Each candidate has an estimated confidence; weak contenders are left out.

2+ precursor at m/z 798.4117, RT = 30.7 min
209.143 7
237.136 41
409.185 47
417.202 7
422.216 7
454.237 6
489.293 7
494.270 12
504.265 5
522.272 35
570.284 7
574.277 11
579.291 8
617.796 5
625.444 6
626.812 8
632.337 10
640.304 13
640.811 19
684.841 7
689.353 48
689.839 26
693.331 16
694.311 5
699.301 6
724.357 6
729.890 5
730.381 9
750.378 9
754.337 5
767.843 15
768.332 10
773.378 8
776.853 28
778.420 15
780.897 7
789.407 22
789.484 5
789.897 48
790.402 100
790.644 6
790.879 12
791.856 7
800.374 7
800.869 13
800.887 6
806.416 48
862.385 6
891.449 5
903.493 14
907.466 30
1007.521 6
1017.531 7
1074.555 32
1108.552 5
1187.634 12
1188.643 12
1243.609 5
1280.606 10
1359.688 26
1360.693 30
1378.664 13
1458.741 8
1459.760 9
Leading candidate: HVGDLGNITGGSGNVAK
Conf.: 99%
Runners-up: none in contention
Calculated mass: 1594.8063 Da
Matched intensity: 73%
Precursor neutral mass: 1594.809 Da
Order not shown by the fragments: G3-D4, G11-S12, G13-N14, A16-K17
Identified fragments:
209.143 7 a2
237.136 41 b2
409.185 47 b4
417.202 7 unassigned
422.216 7 unassigned
454.237 6 b9(2+)
489.293 7 unassigned
494.270 12 a5
504.265 5 b5-H2O
522.272 35 b5
570.284 7 unassigned
574.277 11 b13-H2O(2+)
579.291 8 b6
617.796 5 unassigned
625.444 6 unassigned
626.812 8 unassigned
632.337 10 y7
640.304 13 b14(2+)
640.811 19 unassigned
684.841 7 unassigned
689.353 48 y8
689.839 26 b15(2+)
693.331 16 b7
694.311 5 unassigned
699.301 6 unassigned
724.357 6 unassigned
729.890 5 y16(2+)
730.381 9 unassigned
750.378 9 unassigned
754.337 5 unassigned
767.843 15 unassigned
768.332 10 unassigned
773.378 8 y9-NH3
776.853 28 unassigned
778.420 15 a8
780.897 7 unassigned
789.407 22 parent-H2O(2+)
789.484 5 unassigned
789.897 48 parent-NH3(2+)
790.402 100 y9
790.644 6 unassigned
790.879 12 unassigned
791.856 7 unassigned
800.374 7 unassigned
800.869 13 unassigned
800.887 6 unassigned
806.416 48 b8
862.385 6 unassigned
891.449 5 unassigned
903.493 14 y10
907.466 30 b9
1007.521 6 unassigned
1017.531 7 y11
1074.555 32 y12
1108.552 5 b12
1187.634 12 y13
1188.643 12 y13 13C
1243.609 5 unassigned
1280.606 10 unassigned
1359.688 26 y15
1360.693 30 y15 13C
1378.664 13 b15
1458.741 8 y16
1459.760 9 unassigned

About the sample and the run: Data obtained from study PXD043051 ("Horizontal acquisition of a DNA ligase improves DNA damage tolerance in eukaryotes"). organism=Adineta vaga. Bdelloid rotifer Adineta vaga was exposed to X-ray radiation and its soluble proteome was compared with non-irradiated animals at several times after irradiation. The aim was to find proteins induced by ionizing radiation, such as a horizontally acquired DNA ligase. Recorded for this sample: material: whole animal soluble protein extract. Enzymatic digestion was performed using trypsin. Analysis was carried out on timsTOF Pro.